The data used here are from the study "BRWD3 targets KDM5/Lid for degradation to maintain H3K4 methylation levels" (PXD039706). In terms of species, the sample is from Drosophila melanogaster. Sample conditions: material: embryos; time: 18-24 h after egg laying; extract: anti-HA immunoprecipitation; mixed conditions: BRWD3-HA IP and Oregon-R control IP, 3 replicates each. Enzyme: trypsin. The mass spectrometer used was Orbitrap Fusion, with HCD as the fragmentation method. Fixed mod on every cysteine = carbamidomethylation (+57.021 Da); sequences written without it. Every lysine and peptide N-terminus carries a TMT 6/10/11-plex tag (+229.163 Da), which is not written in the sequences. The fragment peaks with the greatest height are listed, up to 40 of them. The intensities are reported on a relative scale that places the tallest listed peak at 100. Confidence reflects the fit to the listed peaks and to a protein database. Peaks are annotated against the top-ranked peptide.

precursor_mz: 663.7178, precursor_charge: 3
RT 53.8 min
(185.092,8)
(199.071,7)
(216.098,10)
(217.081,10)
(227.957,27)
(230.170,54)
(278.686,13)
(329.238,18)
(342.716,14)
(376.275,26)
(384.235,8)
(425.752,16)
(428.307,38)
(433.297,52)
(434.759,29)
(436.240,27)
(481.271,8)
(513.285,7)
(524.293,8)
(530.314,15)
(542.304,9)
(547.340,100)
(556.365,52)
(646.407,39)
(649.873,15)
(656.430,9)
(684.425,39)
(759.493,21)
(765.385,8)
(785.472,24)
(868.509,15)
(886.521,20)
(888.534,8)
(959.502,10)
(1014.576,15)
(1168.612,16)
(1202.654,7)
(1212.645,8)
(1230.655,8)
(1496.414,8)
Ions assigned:
* 376.275 = y1
* 433.297 = y2
* 547.340 = y3
* 646.407 = y4
* 759.493 = y5
* 888.534 = y6
* 329.238 = b1
* 428.307 = b2
* 556.365 = b3
* 684.425 = b4
* 785.472 = b5
* 886.521 = b6
* 1014.576 = b7
* 1230.655 = b9
* 530.314 = y3-17
* 868.509 = b6-18
* 1212.645 = b9-18
* 656.430 = a4
* 1202.654 = a9
* 199.071 = SE-18 internal
* 216.098 = QS internal
* 217.081 = SE internal
* 230.170 = intact tag
Peptide candidates:
1. VVQQTTQSELVNGK (firm)
Mods: only the fixed ones
Calculated mass: 1988.1308 Da
Precursor mass error: +0.4 ppm
Intensity explained: 72%
Bonds covered: 13 of 13
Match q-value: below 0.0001
Source protein: Filamin-A (cher, Q9VEN1)
Protein's organism: Drosophila melanogaster
Order not shown by the fragments: none